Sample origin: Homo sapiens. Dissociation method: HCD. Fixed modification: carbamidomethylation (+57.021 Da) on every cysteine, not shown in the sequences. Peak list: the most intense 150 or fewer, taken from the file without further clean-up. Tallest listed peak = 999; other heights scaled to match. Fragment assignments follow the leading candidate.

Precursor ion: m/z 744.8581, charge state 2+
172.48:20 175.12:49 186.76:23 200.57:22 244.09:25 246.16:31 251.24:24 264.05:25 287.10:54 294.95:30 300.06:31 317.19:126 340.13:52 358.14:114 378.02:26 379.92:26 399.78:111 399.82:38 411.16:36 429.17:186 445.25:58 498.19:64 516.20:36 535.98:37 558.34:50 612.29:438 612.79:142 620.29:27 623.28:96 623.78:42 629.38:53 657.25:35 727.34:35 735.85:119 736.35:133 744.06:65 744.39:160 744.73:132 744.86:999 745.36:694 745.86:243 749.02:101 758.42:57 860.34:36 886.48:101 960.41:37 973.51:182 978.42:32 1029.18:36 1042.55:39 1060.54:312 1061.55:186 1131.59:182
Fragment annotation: 175.12 is y1; 246.16 is y2; 317.19 is y3; 445.25 is y4; 558.34 is y5; 629.38 is y6; 758.42 is y7; 886.48 is y8; 973.51 is y9; 1060.54 is y10; 1131.59 is y11; 287.10 is b4; 358.14 is b5; 429.17 is b6; 516.20 is b7; 860.34 is b10; 1042.55 is y10-H2O; 340.13 is b5-H2O; 411.16 is b6-H2O; 498.19 is b7-H2O; 735.85 is precursor-H2O++; 736.35 is precursor-NH3++; 744.86 is precursor++; 244.09 is internal-GDA; 745.36 is precursor++ M+1; 745.86 is precursor++ M+2; 1061.55 is y10 M+1
Likeliest peptide: GGGDAASSQEALQAAR
Chance of being right: 0.99
Theoretical neutral mass: 1487.6964 Da; From protein: Trafficking protein particle complex subunit 11 (TRAPPC11, Q7Z392); Residues: 706-721